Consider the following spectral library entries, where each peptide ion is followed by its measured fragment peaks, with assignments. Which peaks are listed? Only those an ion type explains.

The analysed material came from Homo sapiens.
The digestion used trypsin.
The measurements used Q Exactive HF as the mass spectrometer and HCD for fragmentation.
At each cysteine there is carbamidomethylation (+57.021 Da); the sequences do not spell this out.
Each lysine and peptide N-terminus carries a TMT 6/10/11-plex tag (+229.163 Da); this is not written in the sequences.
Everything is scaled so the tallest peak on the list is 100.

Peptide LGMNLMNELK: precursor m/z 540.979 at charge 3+
216.098 4 int(NE-CO)
226.082 6 int(NE-H2O)
230.170 28 intact tag
244.093 5 int(NE)
246.091 2 int(MN)
315.259 5 a1
343.254 11 b1
376.276 49 y1
400.276 20 b2
489.360 32 y2
503.321 9 a3
531.316 27 b3
600.392 3 y3-H2O
617.364 18 a4
618.403 8 y3
645.359 100 b4
715.419 5 y4-NH3
730.448 25 a5
732.445 18 y4
758.443 26 b5
846.459 2 y5-NH3
861.490 2 a6
863.485 2 y5
889.484 4 b6
1003.527 2 b7
Confidence: 99%

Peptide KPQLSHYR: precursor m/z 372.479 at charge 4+
110.072 100 imm(H)
112.087 6 imm(R-NH3)
136.076 10 imm(Y)
158.093 13 y1-NH3
175.119 49 y1
225.098 16 int(SH)
230.170 63 intact tag
238.124 8 y3++
273.135 5 int(HY-CO)
294.218 67 b1++
301.130 6 int(HY)
321.156 8 y2-NH3
338.182 26 y2
342.744 5 b2++
406.773 46 b3++
475.241 18 y3
562.274 16 y4
Confidence: 99%

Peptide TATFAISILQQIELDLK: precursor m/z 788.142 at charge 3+
120.081 63 imm(F)
183.113 21 int(IS-H2O)
201.124 15 int(IS)
215.139 20 int(IE-CO)
230.170 80 intact tag
242.150 27 int(LQ)
243.134 20 int(IE)
376.276 87 y1
489.360 98 y2
503.303 27 b3
604.386 37 y3
650.371 73 b4
717.471 26 y4
721.408 100 b5
834.493 46 b6
846.513 35 y5
903.514 88 b7-H2O
921.522 50 b7
959.599 14 y6
1016.599 32 y16++
Confidence: 99%

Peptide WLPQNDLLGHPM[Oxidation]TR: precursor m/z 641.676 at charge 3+
110.072 36 imm(H)
167.093 7 int(GH-CO)
175.119 11 y1
195.088 8 int(GH)
226.119 12 int(PQ)
230.077 4 int(ND)
230.170 32 intact tag
259.140 5 y2-NH3
276.167 5 y2
308.172 4 int(LGH)
340.162 4 int(PQN)
388.255 11 a1
416.249 51 b1
455.188 14 int(PQND)
456.256 43 y4-CH4SO
501.339 11 a2
520.255 14 y4
529.334 100 b2
593.315 7 y5-CH4SO
650.337 35 y6-CH4SO
714.335 7 y6
754.445 11 b4
763.421 22 y7-CH4SO
876.505 7 y8-CH4SO
966.489 4 b6-NH3
983.515 19 b6
Confidence: 99%

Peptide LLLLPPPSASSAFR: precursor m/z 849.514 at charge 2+
120.081 36 imm(F)
175.119 15 y1
230.170 100 intact tag
315.259 23 a1
343.254 51 b1
428.343 8 a2
456.338 61 b2
541.428 8 a3
569.423 50 b3
682.507 20 b4
822.410 9 y8
902.436 6 y9-NH3
919.463 13 y9
998.506 7 y10-H2O
999.490 8 y10-NH3
1016.516 53 y10
1129.601 11 y11
1242.684 6 y12
Confidence: 99%